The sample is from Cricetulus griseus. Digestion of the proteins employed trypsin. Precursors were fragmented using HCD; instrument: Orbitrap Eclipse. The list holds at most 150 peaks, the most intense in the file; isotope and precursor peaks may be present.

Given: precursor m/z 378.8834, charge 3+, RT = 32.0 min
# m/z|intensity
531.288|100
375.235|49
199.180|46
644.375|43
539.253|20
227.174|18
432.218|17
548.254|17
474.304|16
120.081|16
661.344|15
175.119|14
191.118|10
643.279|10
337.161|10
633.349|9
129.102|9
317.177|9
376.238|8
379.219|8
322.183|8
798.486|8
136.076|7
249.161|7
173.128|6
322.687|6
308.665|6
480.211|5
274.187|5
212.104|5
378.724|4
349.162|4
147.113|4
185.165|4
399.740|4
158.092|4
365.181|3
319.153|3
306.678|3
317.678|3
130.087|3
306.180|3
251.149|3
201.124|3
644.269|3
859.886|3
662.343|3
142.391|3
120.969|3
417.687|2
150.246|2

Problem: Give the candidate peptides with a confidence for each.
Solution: AQHPNIVTVR
Reliability: near certain, 99%

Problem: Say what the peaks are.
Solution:
- 375.235: y3
- 548.254: b5
- 474.304: y4
- 661.344: b6
- 175.119: y1
- 337.161: b3
- 633.349: a6
- 376.238: y3 iso1
- 798.486: y7
- 274.187: y2
- 349.162: internal HPN
- 399.740: y7++
- 158.092: y1-NH3
- 319.153: b3-H2O
- 662.343: b6 iso1

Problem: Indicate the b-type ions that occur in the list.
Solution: b3, b5 and b6.

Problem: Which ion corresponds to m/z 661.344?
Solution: m/z 661.344 is assigned as b6, that is, the first 6 residues (AQHPNI), charge 1+.

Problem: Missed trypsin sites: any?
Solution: No.

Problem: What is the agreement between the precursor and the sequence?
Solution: m/z (calc) = 378.8841; error = -1.9 ppm.